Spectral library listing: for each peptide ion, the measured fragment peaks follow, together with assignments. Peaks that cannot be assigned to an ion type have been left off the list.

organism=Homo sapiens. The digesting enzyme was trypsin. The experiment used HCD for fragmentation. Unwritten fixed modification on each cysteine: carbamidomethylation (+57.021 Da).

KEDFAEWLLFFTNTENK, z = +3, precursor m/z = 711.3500
147.11	15	y1
159.09	73	immonium W
201.09	18	internal AE
237.12	13	y4-H2O++
261.16	64	y2
491.24	20	y4
706.33	71	y6
720.32	44	b6
853.41	100	y7
906.40	63	b7
1000.47	74	y8
1019.49	90	b8
1113.55	16	y9
1114.55	22	b9-H2O
1132.57	22	b9
Assignment confidence: very high

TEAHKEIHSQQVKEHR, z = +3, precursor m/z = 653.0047
175.12	56	y1
203.10	33	a2
209.10	35	internal AH
231.10	46	b2
312.18	100	y2
411.20	32	a4
439.19	17	b4
441.22	24	y3
506.27	26	y8++
552.63	30	y13+++
569.31	53	y4
574.80	36	y9++
576.31	34	y14+++
631.35	18	y10++
631.84	18	y10++ isotope
647.34	24	precursor-NH3+++
668.39	40	y5
695.86	50	y11++
751.40	17	y12-NH3++
759.91	82	y12++
796.45	37	y6
828.44	32	y13++
863.96	20	y14++
924.51	17	y7
946.48	13	b8
1011.53	74	y8
Assignment confidence: very high